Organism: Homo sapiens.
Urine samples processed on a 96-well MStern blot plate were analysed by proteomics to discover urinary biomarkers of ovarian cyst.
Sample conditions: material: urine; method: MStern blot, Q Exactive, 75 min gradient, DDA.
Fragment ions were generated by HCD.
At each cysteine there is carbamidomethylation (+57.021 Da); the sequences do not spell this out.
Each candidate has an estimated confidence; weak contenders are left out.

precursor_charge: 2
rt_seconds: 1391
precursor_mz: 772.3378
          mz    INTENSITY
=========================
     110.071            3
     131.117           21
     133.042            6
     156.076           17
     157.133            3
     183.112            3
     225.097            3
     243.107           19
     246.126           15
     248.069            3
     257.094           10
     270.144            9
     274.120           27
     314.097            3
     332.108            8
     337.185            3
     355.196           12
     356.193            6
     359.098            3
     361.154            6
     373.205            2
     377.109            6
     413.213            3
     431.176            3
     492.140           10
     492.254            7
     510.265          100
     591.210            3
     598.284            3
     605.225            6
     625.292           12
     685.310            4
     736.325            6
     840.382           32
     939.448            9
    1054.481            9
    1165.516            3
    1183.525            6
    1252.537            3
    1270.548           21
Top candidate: LCSEDVSQDPGLSH
Probability correct: 0.99
Alternative assignments: -
PTMs: only the fixed ones | Elemental formula: C62H98N18O26S | Calculated mass: 1542.6620 Da | Precursor mass error: -0.6 ppm | Intensity explained: 86%
Fragment matches:
110.071  H immonium
133.042  C(cam) immonium
156.076  y(1)
225.097  y(2)-H2O
243.107  y(2)
246.126  a(2)
248.069  internal CS
274.120  b(2)
314.097  internal SED-H2O
332.108  internal SED
355.196  internal PGLS
356.193  y(3)
359.098  internal CSE-H2O
361.154  b(3)
377.109  internal CSE
413.213  y(4)
431.176  internal SEDV
492.140  internal CSED
492.254  y(5)-H2O
510.265  y(5)
605.225  b(5)
625.292  y(6)
736.325  y(7)-NH3
840.382  y(8)
939.448  y(9)
1054.481  y(10)
1165.516  y(11)-H2O
1183.525  y(11)
1252.537  y(12)-H2O
1270.548  y(12)